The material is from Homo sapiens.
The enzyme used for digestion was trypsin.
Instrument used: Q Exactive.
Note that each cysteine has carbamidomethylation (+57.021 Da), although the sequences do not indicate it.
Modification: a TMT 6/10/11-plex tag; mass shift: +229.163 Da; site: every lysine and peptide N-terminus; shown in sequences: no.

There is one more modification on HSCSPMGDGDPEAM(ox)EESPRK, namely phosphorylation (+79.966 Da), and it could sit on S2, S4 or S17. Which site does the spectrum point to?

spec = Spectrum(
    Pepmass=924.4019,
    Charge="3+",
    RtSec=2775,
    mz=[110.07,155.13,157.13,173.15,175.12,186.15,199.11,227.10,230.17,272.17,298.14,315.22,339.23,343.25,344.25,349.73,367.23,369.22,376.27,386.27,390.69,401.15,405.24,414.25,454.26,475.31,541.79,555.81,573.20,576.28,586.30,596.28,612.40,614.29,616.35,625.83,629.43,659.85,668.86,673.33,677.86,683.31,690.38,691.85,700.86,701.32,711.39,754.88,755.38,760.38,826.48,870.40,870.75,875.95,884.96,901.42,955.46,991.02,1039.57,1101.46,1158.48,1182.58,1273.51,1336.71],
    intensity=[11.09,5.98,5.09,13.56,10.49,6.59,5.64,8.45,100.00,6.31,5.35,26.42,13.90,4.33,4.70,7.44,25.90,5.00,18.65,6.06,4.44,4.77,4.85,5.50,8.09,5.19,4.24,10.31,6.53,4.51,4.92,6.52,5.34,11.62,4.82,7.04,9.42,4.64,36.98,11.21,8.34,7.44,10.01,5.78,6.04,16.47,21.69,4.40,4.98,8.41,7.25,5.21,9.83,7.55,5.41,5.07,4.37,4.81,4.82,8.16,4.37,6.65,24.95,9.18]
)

The position is S17, as in HSCSPMGDGDPEAM(ox)EES(ph)PRK. Agreement with b4 at 701.32, b8 at 1101.46 and b10 at 1273.51 is found for S17 but not for S4. With the modification on S17 there is a fit to b3 at 614.29, b4 at 701.32 and b10 at 1273.51; with it on S2 there is not.

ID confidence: 0.99
Identified fragments: 230.17 (whole tag) | 315.22 (y3++) | 367.23 (b1) | 1273.51 (b10) | 376.27 (y1) | 701.32 (b4) | 339.23 (a1) | 614.29 (b3) | 673.33 (a4) | 110.07 (immonium H) | 629.43 (y3) | 1101.46 (b8) | 454.26 (b2) | 349.73 (y4-H3PO4++) | 683.31 (b4-H2O) | 573.20 (int PMGDGD) | 596.28 (b3-H2O) | 700.86 (y10-H3PO4++) | 414.25 (y5-H3PO4++) | 298.14 (int PEA) | 612.40 (y3-NH3) | 586.30 (a3) | 401.15 (int PMGD) | 390.69 (b5-H2O++) | 1158.48 (b9)